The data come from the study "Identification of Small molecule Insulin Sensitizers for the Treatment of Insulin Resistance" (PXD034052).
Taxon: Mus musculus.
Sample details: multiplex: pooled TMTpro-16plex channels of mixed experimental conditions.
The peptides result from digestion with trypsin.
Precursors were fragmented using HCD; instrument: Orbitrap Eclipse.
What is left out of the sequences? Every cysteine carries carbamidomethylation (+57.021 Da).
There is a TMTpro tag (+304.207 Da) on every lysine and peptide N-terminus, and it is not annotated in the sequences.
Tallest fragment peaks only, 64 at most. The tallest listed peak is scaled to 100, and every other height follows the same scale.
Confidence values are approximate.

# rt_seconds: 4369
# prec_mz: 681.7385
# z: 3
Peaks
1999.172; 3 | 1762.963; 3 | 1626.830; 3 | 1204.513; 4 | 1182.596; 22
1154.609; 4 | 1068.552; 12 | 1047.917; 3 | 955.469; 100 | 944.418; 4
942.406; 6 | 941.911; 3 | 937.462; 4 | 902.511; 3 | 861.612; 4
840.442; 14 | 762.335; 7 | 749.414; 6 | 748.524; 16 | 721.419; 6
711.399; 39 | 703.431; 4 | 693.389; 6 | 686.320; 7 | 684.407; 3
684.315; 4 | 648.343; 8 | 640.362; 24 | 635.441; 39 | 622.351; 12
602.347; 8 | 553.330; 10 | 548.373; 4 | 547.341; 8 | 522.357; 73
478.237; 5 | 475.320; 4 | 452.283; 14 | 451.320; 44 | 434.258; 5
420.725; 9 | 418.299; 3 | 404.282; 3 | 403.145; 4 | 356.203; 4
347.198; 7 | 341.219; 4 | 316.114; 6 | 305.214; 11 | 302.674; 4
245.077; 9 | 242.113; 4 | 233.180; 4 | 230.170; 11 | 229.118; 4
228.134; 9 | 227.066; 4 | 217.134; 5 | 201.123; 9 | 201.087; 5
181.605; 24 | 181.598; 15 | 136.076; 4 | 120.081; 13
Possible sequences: {"FTSAEDLNLLIAK": "uncertain", "FTSAEDINLLIAK": "uncertain"}
Precursor neutral mass: 2042.194 Da
Interpreted peaks for the leading candidate:
| m/z | ion |
|---|---|
| 120.081 | Imm-F |
| 201.087 | internal AE |
| 201.123 | internal DL-CO |
| 227.066 | internal ED-H2O |
| 228.134 | internal LN |
| 229.118 | internal DL |
| 245.077 | internal ED |
| 305.214 | cleaved tag |
| 316.114 | internal AED |
| 341.219 | internal LNL |
| 403.145 | internal SAED |
| 451.320 | y(1) |
| 452.283 | b(1) |
| 522.357 | y(2) |
| 553.330 | b(2) |
| 622.351 | b(3)-H2O |
| 635.441 | y(3) |
| 640.362 | b(3) |
| 693.389 | b(4)-H2O |
| 711.399 | b(4) |
| 748.524 | y(4) |
| 840.442 | b(5) |
| 861.612 | y(5) |
| 937.462 | b(6)-H2O |
| 955.469 | b(6) |
| 1068.552 | b(7) |
| 1182.596 | b(8) |